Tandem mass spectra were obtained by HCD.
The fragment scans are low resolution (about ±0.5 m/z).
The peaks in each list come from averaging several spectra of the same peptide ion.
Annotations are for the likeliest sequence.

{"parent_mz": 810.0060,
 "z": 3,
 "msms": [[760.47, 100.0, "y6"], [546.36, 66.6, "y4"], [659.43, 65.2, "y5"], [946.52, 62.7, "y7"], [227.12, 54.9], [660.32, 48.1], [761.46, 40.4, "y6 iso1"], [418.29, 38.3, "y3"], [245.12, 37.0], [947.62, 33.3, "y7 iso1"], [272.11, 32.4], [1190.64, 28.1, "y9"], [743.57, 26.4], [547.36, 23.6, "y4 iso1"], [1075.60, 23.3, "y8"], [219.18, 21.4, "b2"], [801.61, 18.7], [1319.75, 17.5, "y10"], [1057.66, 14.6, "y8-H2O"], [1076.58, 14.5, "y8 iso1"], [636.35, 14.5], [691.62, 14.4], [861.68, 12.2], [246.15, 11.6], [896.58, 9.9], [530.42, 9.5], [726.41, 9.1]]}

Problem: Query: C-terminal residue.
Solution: Arginine (R)

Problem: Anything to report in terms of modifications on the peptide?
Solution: Yes. Modification list: oxidation on M1.

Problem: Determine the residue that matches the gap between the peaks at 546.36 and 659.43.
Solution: The difference is 113.07, which corresponds to leucine or isoleucine (L/I), residue mass 113.08.

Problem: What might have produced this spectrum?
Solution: M(+15.99)AYDYYASGAEDEWTLQENR
Conf.: 99%

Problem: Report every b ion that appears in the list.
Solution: b2.

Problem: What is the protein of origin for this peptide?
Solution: Glycolate oxidase 1 (GO1, A0A3L6E0R4), residues 21 to 40.

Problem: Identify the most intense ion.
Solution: At m/z 760.47: y6, corresponding to the last 6 residues (TLQENR), charge 1+.

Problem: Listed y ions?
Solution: y3, y4, y5, y6, y7, y8, y9 and y10.